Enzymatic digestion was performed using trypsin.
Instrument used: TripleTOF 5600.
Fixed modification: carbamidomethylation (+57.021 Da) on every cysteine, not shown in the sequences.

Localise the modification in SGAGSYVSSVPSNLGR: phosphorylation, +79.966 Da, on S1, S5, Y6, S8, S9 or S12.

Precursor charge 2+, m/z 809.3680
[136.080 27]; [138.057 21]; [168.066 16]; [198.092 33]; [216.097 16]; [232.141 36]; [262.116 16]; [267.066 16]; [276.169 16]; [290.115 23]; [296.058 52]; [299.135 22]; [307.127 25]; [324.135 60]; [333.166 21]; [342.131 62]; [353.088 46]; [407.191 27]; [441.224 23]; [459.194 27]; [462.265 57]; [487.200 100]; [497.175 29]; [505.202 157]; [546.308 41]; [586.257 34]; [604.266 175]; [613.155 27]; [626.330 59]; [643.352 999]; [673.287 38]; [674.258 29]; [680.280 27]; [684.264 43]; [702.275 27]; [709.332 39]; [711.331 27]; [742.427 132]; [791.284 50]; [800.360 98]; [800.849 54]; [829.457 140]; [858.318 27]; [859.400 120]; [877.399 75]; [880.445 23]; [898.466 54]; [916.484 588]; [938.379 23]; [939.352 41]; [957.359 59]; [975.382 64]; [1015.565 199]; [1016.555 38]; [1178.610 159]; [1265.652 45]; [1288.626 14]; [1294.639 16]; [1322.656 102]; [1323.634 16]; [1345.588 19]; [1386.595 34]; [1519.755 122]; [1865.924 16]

The modification resides on S1; written in full, S(+79.97)GAGSYVSSVPSNLGR. A fit to b3 at 296.058, b4 at 353.088 and y13 at 1322.656 is obtained with S1 and not with S5. When tested against b3 at 296.058, y11 at 1178.610 and y13 at 1322.656, the placement at S1 holds and the placement at Y6 does not. Evidence: y9 at 916.484, y10 at 1015.565 and y11 at 1178.610. Fits S1. Does not fit S8.

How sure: secure
Peak annotations:
643.352,y6
916.484,y9
1015.565,y10
604.266,b7-H3PO4
1178.610,y11
505.202,b6-H3PO4
829.457,y8
742.427,y7
1322.656,y13
800.360,precursor-H2O 2+
877.399,b10-H3PO4
975.382,b10
626.330,y6-NH3
957.359,b10-H2O
800.849,precursor-NH3 2+
898.466,y9-H2O
296.058,b3
353.088,b4
1265.652,y12
546.308,y5
232.141,y2
1386.595,b14
407.191,internal GSYV
858.318,b9-H2O
299.135,internal PSN
216.097,internal AGS
1288.626,b14-H3PO4